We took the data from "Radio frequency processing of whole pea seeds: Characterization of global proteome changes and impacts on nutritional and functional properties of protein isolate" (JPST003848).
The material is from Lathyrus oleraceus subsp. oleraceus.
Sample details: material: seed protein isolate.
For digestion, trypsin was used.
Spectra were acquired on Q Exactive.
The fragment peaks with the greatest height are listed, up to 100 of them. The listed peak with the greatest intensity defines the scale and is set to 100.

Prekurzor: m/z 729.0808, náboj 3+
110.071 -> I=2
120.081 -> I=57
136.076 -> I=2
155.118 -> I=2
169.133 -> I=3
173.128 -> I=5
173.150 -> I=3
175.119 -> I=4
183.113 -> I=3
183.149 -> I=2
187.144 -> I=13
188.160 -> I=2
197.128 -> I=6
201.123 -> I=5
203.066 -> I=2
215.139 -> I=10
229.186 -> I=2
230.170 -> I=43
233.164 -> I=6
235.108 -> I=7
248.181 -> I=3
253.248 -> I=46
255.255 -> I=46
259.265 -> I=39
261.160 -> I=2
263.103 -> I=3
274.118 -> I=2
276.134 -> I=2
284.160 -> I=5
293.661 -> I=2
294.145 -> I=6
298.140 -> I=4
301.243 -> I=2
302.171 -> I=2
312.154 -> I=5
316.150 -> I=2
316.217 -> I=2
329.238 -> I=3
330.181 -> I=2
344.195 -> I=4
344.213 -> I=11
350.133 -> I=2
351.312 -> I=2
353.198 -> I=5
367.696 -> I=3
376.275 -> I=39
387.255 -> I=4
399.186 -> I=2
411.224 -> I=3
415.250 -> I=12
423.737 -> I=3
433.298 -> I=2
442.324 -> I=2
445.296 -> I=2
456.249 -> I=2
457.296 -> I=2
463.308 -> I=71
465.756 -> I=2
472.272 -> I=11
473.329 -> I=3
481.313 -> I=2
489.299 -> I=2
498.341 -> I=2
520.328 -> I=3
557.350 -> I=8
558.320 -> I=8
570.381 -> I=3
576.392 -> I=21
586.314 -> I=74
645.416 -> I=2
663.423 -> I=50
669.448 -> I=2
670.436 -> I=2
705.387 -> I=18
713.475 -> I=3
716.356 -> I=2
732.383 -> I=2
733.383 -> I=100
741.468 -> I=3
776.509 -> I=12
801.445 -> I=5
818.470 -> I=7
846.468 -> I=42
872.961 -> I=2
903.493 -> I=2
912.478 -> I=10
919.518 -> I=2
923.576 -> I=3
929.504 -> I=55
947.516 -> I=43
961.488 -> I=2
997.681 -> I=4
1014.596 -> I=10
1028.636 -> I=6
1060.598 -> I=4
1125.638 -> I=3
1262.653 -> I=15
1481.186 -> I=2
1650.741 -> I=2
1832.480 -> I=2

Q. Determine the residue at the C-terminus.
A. The residue is lysine (K).

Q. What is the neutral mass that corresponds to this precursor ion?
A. Computed: 2184.221 Da. Method: (m/z − 1.00728) × 3.

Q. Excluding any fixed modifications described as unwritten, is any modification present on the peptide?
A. Yes, the peptide has a TMT 6/10/11-plex tag on the N-terminus and a TMT 6/10/11-plex tag on K16.

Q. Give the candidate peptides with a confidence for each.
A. (+229.16)-NAGNFLTLSDFLSLSK(+229.16) 99%

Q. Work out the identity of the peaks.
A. 376.275 is y1; 463.308 is y2; 576.392 is y3; 663.423 is y4; 776.509 is y5; 923.576 is y6; 1125.638 is y8; 344.213 is b1; 415.250 is b2; 472.272 is b3; 586.314 is b4; 733.383 is b5; 846.468 is b6; 947.516 is b7; 1060.598 is b8; 1262.653 is b10; 445.296 is y2-H2O; 645.416 is y4-H2O; 716.356 is b5-NH3; 929.504 is b7-H2O; 316.217 is a1; 387.255 is a2; 558.320 is a4; 705.387 is a5; 818.470 is a6; 919.518 is a7; 173.128 is int. LS-CO; 183.113 is int. LS-H2O; 187.144 is int. LT-CO; 197.128 is int. LT-H2O; 201.123 is int. LS; 203.066 is int. SD; 215.139 is int. LT; 233.164 is int. FL-CO; 235.108 is int. DF-CO; 261.160 is int. FL; 263.103 is int. DF; 284.160 is int. TLS-H2O; 298.140 is int. LSD-H2O; 302.171 is int. TLS; 316.150 is int. LSD; 350.133 is int. SDF; 120.081 is Imm-F; 230.170 is cleaved tag

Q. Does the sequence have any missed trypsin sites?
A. It has none.